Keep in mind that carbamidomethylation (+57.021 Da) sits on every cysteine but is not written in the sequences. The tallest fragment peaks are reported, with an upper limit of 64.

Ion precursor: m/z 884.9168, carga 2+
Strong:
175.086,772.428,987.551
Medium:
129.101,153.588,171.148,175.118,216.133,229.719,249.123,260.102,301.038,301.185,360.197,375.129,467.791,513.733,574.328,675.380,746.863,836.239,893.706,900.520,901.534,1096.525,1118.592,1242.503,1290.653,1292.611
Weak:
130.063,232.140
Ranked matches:
- FEW(ox)GDMSKPTTLQGR (prob. 0.75)
- FEWGDM(ox)SKPTTLQGR (prob. 0.25)
The doubt is over which residue is modified.
Peaks accounted for, taking the likeliest candidate: 175.12 = y1; 232.14 = y2; 360.20 = y3; 574.33 = y5; 675.38 = y6; 772.43 = y7; 900.52 = y8; 987.55 = y9; 1118.59 = y10; 1290.65 = y12; 746.86 = y13^2+; 249.12 = a2; 216.13 = int SK; 260.10 = int W(ox)G; 375.13 = int W(ox)GD

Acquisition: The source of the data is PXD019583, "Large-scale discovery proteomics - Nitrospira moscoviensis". Sample: Nitrospira moscoviensis. The sample: run type: fraction series; strain: M-1; genome: NZ_CP011801.1; material: cells; medium: NOB mineral salts medium with nitrite; setting: membrane bioreactor, steady state; extract: soluble protein fraction, high pH reversed-phase fractionated; fraction: high pH fraction 6. Proteins were proteolysed with trypsin. MS instrument: Q Exactive.